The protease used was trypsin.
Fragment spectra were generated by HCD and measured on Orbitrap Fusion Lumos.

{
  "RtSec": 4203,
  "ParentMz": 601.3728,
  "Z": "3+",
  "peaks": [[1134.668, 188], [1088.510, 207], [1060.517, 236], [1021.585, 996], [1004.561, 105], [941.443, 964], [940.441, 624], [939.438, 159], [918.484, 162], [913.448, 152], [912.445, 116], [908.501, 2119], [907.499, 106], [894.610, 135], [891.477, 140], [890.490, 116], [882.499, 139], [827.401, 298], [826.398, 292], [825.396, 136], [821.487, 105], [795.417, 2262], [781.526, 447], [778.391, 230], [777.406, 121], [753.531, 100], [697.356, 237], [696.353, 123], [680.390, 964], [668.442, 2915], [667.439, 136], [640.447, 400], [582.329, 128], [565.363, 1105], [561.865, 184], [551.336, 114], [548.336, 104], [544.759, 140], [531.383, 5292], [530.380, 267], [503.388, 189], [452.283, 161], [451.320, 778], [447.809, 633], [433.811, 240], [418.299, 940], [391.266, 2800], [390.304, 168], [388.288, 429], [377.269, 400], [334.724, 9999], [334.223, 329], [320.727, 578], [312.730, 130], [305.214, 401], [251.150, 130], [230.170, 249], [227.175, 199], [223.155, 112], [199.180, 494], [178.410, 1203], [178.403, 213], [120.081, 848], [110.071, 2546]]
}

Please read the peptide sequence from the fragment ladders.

Converting the precursor at m/z 601.3728 (3+) to neutral mass gives 1801.097 Da.

From the C-terminus, the y series, with water plus one proton (19.018) as its origin:
y1 451.320: +432.302 = K(+304.21)
y2 565.363: +114.043 = N
y3 680.390: +115.027 = D
y4 795.417: +115.027 = D
y5 908.501: +113.084 = L/I
y6 1021.585: +113.084 = L/I
y7 1134.668: +113.083 = L/I
Delta (MH+ - last y): 667.44 = an open gap

b fragments, read from the N-terminus, starting with one proton (1.007):
b1 418.299: +417.292 = L/I with the terminal +304.21
b2 531.383: +113.084 = L/I
b3 668.442: +137.059 = H
b4 781.526: +113.084 = L/I
b5 894.610: +113.084 = L/I

The peptide (+304.21)-LLHIIIDDNK(+304.21) is the match, with a theoretical mass of 1801.096 Da. The masses do not tell L from I, so that choice is not read from the ladders.

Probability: 99%
Marked peaks:
- 110.071: immonium H
- 199.180: II-CO internal
- 223.155: LH-CO internal
- 227.175: II internal
- 251.150: LH internal
- 305.214: tag ion
- 334.724: b3++
- 390.304: a1
- 391.266: b4++
- 418.299: b1
- 447.809: b5++
- 451.320: y1
- 503.388: a2
- 531.383: b2
- 548.336: y2-NH3
- 561.865: b7++
- 565.363: y2
- 640.447: a3
- 668.442: b3
- 680.390: y3
- 753.531: a4
- 777.406: y4-H2O
- 778.391: y4-NH3
- 781.526: b4
- 795.417: y4
- 890.490: y5-H2O
- 891.477: y5-NH3
- 894.610: b5
- 908.501: y5
- 1004.561: y6-NH3
- 1021.585: y6
- 1134.668: y7